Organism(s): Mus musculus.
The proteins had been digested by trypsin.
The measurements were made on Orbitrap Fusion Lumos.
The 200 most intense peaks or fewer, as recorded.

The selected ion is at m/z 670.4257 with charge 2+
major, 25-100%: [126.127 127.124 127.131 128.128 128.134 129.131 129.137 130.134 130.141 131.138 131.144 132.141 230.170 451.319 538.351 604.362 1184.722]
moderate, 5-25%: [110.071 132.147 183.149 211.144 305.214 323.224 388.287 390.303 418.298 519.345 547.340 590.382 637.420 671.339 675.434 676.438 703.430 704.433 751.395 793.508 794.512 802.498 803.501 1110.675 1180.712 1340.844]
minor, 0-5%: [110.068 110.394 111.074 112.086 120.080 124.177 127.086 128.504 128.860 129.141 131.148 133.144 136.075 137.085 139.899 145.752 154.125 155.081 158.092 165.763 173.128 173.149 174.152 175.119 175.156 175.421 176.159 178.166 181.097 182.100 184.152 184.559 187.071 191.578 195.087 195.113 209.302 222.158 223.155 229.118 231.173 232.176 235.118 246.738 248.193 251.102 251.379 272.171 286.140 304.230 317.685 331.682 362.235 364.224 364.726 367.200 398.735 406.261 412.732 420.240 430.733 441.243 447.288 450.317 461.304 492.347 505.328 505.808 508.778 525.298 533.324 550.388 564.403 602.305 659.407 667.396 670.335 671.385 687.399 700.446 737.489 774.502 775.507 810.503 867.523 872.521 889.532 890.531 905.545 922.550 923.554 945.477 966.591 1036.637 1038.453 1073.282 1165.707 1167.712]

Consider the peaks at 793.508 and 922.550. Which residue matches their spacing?
It works out to 129.042, which fits glutamate (E) (residue mass 129.043).

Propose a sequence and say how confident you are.
[TMTpro]-LEGVVSK[TMTpro] (99%)

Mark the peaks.
- tag reporter, 126.127
- tag reporter, 127.124
- tag reporter, 127.131
- tag reporter, 128.128
- tag reporter, 128.134
- tag reporter, 129.131
- tag reporter, 129.137
- tag reporter, 129.141
- tag reporter, 130.134
- tag reporter, 130.141
- tag reporter, 131.138
- tag reporter, 131.144
- tag reporter, 131.148
- tag reporter, 132.141
- tag reporter, 132.147
- tag reporter, 133.144
- int. EGV, 286.140
- tag ion, 305.214
- a1, 390.303
- b1, 418.298
- y1, 451.319
- a2, 519.345
- y2, 538.351
- b2, 547.340
- b3, 604.362
- y3, 637.420
- a4, 675.434
- b4, 703.430
- a5, 774.502
- y5, 793.508
- b5, 802.498
- b6, 889.532
- y6, 922.550

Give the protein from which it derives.
Ephrin type-A receptor 2 (Epha2, Q03145), residues 679 to 685.

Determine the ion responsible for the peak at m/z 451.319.
You are looking at y1 at m/z 451.319, which corresponds to the last residue (K), charge 1+.